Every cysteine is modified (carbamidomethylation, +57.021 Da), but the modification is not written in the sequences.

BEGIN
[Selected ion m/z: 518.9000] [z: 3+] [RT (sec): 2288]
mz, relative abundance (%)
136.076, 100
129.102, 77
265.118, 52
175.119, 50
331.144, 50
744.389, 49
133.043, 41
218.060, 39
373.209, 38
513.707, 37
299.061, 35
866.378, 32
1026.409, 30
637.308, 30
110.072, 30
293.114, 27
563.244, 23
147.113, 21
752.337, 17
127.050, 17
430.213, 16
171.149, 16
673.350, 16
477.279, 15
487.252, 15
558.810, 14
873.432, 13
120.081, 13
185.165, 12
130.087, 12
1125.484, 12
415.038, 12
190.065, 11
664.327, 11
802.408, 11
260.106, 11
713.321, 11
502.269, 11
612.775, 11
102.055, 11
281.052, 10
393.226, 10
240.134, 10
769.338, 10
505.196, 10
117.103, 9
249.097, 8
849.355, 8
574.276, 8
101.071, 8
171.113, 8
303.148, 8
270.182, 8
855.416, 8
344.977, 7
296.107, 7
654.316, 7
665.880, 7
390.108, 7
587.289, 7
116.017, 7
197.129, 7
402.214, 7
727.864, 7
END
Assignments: 133.043 (a1); 175.119 (y1); 190.065 (a2); 218.060 (b2); 270.182 (GLV internal); 303.148 (a3); 331.144 (b3); 390.108 (CND internal); 430.213 (b4); 477.279 (y4); 505.196 (y8-NH3^2+); 513.707 (y8^2+); 563.244 (y9^2+); 612.775 (y10^2+); 637.308 (y5); 752.337 (y6); 849.355 (y7-NH3); 866.378 (y7); 1026.409 (y8); 1125.484 (y9)
Best hit: CGLVVCNDCSSKR
Posterior probability: 99%
Elemental formula: C59H103N21O22S3; Calculated monoisotopic mass: 1553.6749 Da; Error: +2.1 ppm; Explained intensity: 37%; Backbone bonds with an ion: 9 of 12; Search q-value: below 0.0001; Order not shown by the fragments: C1-G2, S10-K12

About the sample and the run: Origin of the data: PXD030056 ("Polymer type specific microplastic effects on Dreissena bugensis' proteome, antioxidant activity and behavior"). The sample analysed here came from Dreissena rostriformis bugensis. The sample: material: digestive gland. Proteins were subjected to digestion with trypsin. The instrument in this experiment was Q Exactive HF-X.